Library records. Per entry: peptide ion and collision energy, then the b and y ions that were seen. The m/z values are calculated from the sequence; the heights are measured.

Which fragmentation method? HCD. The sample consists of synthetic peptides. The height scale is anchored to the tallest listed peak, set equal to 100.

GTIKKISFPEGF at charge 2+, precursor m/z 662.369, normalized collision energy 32
159.076 Th / 7 "b2"
166.086 Th / 33 "y1"
223.108 Th / 26 "y2"
352.150 Th / 6 "y3"
400.255 Th / 2 "b4"
438.271 Th / 2 "b8++"
449.203 Th / 100 "y4"
486.797 Th / 6 "b9++"
526.792 Th / 2 "y9++"
528.350 Th / 9 "b5"
551.319 Th / 14 "b10++"
579.830 Th / 10 "b11++"
583.334 Th / 4 "y10++"
596.271 Th / 14 "y5"
641.434 Th / 18 "b6"
728.466 Th / 12 "b7"
875.535 Th / 45 "b8"
924.483 Th / 14 "y8"
972.588 Th / 2 "b9"
1052.578 Th / 15 "y9"
1101.630 Th / 6 "b10"
1158.652 Th / 2 "b11"
1165.662 Th / 4 "y10"

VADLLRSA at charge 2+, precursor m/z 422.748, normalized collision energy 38
171.113 Th / 30 "b2"
177.087 Th / 3 "y2"
286.140 Th / 16 "b3"
333.188 Th / 12 "y3"
446.272 Th / 30 "y4"
559.356 Th / 68 "y5"
674.383 Th / 100 "y6"
745.420 Th / 73 "y7"

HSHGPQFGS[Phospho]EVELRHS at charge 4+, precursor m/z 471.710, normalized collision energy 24
106.050 Th / 11 "y1"
181.582 Th / 10 "b3++"
210.093 Th / 9 "b4++"
225.098 Th / 9 "b2"
256.651 Th / 44 "y4++"
321.172 Th / 31 "y5++"
322.649 Th / 65 "b6++"
362.157 Th / 20 "b3"
370.706 Th / 37 "y6++"
396.183 Th / 15 "b7++"
399.210 Th / 12 "y3"
419.179 Th / 25 "b4"
424.694 Th / 15 "b8++"
489.221 Th / 14 "y12+++"
508.228 Th / 15 "y13+++"
512.294 Th / 77 "y4"
547.237 Th / 14 "y9++"
547.911 Th / 12 "b14+++"
572.714 Th / 17 "b10++"
593.597 Th / 9 "b15+++"
620.772 Th / 27 "y10++"
622.248 Th / 10 "b11++"
641.337 Th / 100 "y5"
644.290 Th / 10 "b6"
686.770 Th / 9 "b12++"

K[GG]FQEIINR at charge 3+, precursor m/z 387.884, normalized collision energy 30
175.119 Th / 21 "y1"
201.627 Th / 4 "y3++"
258.169 Th / 2 "y4++"
289.162 Th / 39 "y2"
324.161 Th / 1 "b4++"
390.214 Th / 18 "b2"
402.246 Th / 100 "y3"
515.330 Th / 36 "y4"
518.272 Th / 18 "b3"
644.373 Th / 40 "y5"
647.315 Th / 19 "b4"
760.399 Th / 1 "b5"
772.431 Th / 4 "y6"
919.500 Th / 2 "y7"

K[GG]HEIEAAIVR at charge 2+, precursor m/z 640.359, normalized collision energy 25
175.119 Th / 14 "y1"
380.204 Th / 61 "b2"
387.271 Th / 5 "y3"
458.309 Th / 4 "y4"
509.247 Th / 18 "b3"
519.291 Th / 42 "y9++"
529.346 Th / 14 "y5"
622.331 Th / 14 "b4"
658.388 Th / 21 "y6"
751.373 Th / 11 "b5"
771.472 Th / 34 "y7"
893.448 Th / 10 "b7"
900.515 Th / 100 "y8"
1006.532 Th / 10 "b8"
1037.574 Th / 12 "y9"
1105.600 Th / 10 "b9"

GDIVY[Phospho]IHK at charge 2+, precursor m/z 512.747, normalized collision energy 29
147.113 Th / 5 "y1"
173.056 Th / 7 "b2"
284.172 Th / 13 "y2"
286.140 Th / 27 "b3"
370.181 Th / 12 "y5++"
385.208 Th / 3 "b4"
397.256 Th / 9 "y3"
426.723 Th / 24 "y6++"
484.236 Th / 6 "y7++"
628.238 Th / 3 "b5"
640.285 Th / 82 "y4"
739.354 Th / 100 "y5"
852.438 Th / 14 "y6"
878.381 Th / 2 "b7"

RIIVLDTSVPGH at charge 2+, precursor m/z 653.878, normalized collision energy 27
156.077 Th / 28 "y1"
213.098 Th / 5 "y2"
310.151 Th / 100 "y3"
409.219 Th / 2 "y4"
482.345 Th / 1 "b4"
595.429 Th / 1 "b5"
597.299 Th / 3 "y6"
710.456 Th / 8 "b6"
898.536 Th / 5 "b8"
997.604 Th / 53 "b9"
1151.678 Th / 8 "b11"

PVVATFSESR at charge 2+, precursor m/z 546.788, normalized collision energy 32
175.119 Th / 5 "y1"
197.128 Th / 83 "b2"
262.151 Th / 16 "y2"
296.197 Th / 22 "b3"
367.234 Th / 6 "b4"
391.194 Th / 2 "y3"
468.282 Th / 1 "b5"
478.226 Th / 8 "y4"
625.294 Th / 16 "y5"
726.342 Th / 33 "y6"
797.379 Th / 62 "y7"
896.447 Th / 100 "y8"
995.516 Th / 18 "y9"

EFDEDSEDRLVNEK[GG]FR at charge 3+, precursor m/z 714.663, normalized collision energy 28
175.119 Th / 4 "y1"
277.118 Th / 4 "b2"
322.187 Th / 4 "y2"
404.209 Th / 3 "y5++"
564.325 Th / 6 "y3"
588.336 Th / 10 "y8++"
645.849 Th / 13 "y9++"
693.368 Th / 6 "y4"
710.371 Th / 12 "y10++"
753.887 Th / 59 "y11++"
807.411 Th / 29 "y5"
811.400 Th / 79 "y12++"
875.921 Th / 38 "y13++"
906.479 Th / 4 "y6"
933.435 Th / 100 "y14++"
1006.969 Th / 7 "y15++"
1019.563 Th / 2 "y7"